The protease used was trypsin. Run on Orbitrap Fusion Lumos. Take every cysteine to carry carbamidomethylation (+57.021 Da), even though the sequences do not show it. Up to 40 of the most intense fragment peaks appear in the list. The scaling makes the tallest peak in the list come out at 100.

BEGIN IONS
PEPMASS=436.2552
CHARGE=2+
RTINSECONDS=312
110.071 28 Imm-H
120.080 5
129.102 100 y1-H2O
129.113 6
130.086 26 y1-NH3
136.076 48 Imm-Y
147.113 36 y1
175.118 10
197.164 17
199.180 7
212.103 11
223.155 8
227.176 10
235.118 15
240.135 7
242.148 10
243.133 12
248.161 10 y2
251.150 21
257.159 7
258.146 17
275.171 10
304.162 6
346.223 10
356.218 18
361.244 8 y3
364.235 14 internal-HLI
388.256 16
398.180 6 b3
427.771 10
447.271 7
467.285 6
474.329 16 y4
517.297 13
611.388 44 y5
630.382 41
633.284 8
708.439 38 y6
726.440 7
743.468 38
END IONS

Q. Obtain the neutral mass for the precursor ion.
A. Take the m/z, subtract 1.00728, multiply what remains by 2, and you get 870.496 Da.

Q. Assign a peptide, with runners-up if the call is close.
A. YPHLITK
Probability: 99%

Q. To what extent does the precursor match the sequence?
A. With a calculated m/z of 436.2554, the error comes to -0.6 ppm.

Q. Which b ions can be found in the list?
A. b3.

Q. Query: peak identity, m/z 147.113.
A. The identity of the m/z 147.113 peak is y1: the last residue (K), charge 1+.